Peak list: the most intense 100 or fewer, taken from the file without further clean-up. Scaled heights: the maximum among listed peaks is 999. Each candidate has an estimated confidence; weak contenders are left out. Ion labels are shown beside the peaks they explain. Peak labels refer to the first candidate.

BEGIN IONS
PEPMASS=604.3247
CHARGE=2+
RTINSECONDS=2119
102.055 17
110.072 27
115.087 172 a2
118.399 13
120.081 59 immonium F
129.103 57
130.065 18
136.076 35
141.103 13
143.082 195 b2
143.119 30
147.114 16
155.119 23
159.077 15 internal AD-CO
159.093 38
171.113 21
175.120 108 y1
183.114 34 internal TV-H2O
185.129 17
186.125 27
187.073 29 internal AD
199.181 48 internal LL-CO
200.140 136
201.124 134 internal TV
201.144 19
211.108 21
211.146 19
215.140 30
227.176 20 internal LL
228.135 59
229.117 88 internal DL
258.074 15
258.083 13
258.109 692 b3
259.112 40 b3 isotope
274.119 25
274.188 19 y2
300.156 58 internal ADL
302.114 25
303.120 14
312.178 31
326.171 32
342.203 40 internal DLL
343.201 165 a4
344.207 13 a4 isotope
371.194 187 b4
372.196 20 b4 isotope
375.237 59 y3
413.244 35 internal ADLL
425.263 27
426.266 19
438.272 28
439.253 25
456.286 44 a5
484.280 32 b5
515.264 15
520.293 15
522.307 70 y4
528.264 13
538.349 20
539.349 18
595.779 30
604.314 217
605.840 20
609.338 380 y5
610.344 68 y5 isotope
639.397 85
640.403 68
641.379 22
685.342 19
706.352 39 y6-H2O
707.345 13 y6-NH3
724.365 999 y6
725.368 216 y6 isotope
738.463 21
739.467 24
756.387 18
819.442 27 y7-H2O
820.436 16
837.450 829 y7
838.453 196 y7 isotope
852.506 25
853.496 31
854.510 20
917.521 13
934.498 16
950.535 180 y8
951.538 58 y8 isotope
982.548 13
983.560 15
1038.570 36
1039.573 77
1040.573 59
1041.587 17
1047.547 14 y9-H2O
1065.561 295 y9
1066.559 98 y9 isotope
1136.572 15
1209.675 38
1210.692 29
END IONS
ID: AADLLDSFTVR (0.99)
Modified residues: none; Molecular formula: C53H86N14O18; Mass error: +8.6 ppm; Intensity explained: 75%; Bonds covered: 9 of 10; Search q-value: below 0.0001; Protein match: Damage-control phosphatase ARMT1-like metal-binding domain-containing protein (DVU_1887, Q72AV3); Location: 160-170; Taxon: Nitratidesulfovibrio vulgaris
Likely co-fragmented peptide: NLDWAGLGENVTLIHR, charge 3, m/z 603.33; its peaks: b2 228.135, y2 312.178, y3 425.263, y4 538.349, y5 639.397, y6 738.463, y7 852.506, y9 1038.570

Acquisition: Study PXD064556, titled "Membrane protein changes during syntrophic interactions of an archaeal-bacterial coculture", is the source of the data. Species listed for the study: Nitratidesulfovibrio vulgaris str. Hildenborough and Methanococcus maripaludis S2. Experimental condition: material: whole cells; medium: CCMA medium, anaerobic, 37 °C; time: stationary phase. The protease here was trypsin. These are HCD spectra acquired on Orbitrap Exploris 480.